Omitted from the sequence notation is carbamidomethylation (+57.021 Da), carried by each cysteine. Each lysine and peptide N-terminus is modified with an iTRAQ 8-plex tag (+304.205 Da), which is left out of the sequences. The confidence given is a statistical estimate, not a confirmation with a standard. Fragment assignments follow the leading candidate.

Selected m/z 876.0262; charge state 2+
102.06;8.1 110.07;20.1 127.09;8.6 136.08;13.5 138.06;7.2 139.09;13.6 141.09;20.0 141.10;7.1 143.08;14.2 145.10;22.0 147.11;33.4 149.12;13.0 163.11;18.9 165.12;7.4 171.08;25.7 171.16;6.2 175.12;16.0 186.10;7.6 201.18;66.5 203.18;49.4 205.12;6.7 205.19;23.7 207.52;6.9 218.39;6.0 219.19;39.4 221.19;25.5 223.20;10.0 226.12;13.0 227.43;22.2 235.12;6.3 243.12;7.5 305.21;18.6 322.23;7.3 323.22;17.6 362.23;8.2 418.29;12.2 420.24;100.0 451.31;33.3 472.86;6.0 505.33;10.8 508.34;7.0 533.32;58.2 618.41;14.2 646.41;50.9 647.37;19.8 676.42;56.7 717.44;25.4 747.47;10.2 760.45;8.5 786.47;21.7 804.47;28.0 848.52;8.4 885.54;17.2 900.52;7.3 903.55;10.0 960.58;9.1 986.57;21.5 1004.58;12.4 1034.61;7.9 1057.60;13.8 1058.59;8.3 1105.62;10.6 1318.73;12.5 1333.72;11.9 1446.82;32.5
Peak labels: 451.31 [y1 +K], 676.42 [y3 +PQ], 747.47 [y4 +A], 848.52 [y5 +T], 1034.61 [y7 +SV], 420.24 [b1 +D], 533.32 [b2 +L], 646.41 [b3 +L], 717.44 [b4 +A], 804.47 [b5 +S], 903.55 [b6 +V], 1004.58 [b7 +T], 786.47 [b5-18], 885.54 [b6-18], 986.57 [b7-18], 1057.60 [b8-18], 505.33 [a2], 618.41 [a3], 226.12 [int PQ], 305.21 [whole tag]
Top hit: DLLASVTAPQK [high]
Calculated monoisotopic mass: 1750.0450 Da | Cleavages seen: 9 of 10 | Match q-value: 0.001 | Observed mass: 1750.038 Da

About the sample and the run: The specimen is from Capra hircus. Digested with trypsin. Note that the instrument was Q Exactive HF.